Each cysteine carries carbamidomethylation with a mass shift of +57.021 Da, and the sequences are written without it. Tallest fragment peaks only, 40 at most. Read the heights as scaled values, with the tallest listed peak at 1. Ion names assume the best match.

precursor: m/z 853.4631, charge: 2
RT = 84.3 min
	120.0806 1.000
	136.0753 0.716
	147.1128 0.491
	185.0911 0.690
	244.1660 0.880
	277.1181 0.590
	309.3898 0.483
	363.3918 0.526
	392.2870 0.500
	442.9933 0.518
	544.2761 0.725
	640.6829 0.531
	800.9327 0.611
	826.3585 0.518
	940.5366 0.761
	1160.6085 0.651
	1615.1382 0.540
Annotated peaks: y1 +K (147.1128), y2 +P (244.1660), y6 (544.2761), b2 +FE (277.1181), imm(F) (120.0806)
Best hit: FEGVISIIGFVGGADPK
Confidence in the match: very likely, 90%
Alternatives: none
Modifications: none | Share of listed intensity explained: 34% | Bonds covered: 4 of 16 | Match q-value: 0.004

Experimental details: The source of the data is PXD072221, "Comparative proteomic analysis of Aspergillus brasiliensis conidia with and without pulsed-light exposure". Sample organism: Aspergillus brasiliensis CBS 101740. Sample details: strain: CBS 101740; material: conidia; treatment: untreated control; dose: 0 J/cm2. Proteins were digested with trypsin. MS used: Q Exactive HF.